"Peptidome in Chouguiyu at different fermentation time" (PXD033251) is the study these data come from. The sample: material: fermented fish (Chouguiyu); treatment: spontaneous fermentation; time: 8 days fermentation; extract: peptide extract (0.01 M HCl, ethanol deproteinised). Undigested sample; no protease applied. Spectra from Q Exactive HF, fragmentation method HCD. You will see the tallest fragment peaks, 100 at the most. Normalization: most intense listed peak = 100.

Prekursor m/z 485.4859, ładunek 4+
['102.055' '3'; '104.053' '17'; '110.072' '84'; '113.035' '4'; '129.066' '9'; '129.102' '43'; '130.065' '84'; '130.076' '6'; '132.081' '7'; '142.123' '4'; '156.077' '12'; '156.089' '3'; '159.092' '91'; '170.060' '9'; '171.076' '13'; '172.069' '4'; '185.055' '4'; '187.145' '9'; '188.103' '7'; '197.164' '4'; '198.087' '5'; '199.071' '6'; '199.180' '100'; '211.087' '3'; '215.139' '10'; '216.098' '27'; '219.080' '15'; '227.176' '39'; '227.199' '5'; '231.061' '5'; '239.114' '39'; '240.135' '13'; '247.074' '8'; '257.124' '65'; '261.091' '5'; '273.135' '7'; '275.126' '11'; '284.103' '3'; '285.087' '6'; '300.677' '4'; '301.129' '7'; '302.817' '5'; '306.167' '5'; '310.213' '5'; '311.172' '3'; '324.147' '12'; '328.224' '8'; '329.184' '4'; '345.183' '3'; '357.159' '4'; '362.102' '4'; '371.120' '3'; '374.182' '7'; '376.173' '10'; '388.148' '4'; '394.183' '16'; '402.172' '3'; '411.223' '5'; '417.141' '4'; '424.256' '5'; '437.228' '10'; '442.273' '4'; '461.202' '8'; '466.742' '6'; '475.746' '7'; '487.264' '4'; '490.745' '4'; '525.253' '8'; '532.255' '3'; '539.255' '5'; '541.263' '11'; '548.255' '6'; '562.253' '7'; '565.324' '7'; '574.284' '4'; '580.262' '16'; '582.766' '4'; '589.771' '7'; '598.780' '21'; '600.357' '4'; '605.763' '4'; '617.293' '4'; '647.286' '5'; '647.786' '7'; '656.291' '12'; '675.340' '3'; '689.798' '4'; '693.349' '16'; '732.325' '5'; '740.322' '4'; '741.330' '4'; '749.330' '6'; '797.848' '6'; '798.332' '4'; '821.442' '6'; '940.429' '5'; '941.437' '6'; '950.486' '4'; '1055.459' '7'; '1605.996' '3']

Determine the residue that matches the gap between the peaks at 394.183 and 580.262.
Observed 186.079, residue mass 186.079, matched to tryptophan (W).

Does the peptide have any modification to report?
No modifications to list.

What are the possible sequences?
IITNWDDMEKIWHHT (very strong)

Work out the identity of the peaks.
257.124,y2
129.066,y2^2
394.183,y3
580.262,y4
693.349,y5
821.442,y6
411.223,y6^2
950.486,y7
475.746,y7^2
541.263,y8^2
598.780,y9^2
656.291,y10^2
749.330,y11^2
227.176,b2
328.224,b3
102.055,y1-H2O
239.114,y2-H2O
376.173,y3-H2O
562.253,y4-H2O
675.340,y5-H2O
466.742,y7-H2O^2
532.255,y8-H2O^2
589.771,y9-H2O^2
647.286,y10-H2O^2
647.786,y10-NH3^2
740.322,y11-H2O^2
797.848,y12-NH3^2
310.213,b3-H2O
424.256,b4-H2O
199.180,a2
187.145,int. IT-CO
188.103,int. TN-CO
198.087,int. TN-H2O
215.139,int. IT
216.098,int. TN
219.080,int. DM-CO
231.061,int. DD
247.074,int. DM
261.091,int. ME
273.135,int. NW-CO
275.126,int. HH
301.129,int. NW
311.172,int. ITN-H2O
324.147,int. WH
329.184,int. ITN
362.102,int. DDM
417.141,int. WDD
437.228,int. IWH
461.202,int. WHH
565.324,int. KIWH
104.053,imm(M)
110.072,imm(H)
159.092,imm(W)

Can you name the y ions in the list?
y2, y3, y4, y5, y6, y7, y8, y9, y10 and y11.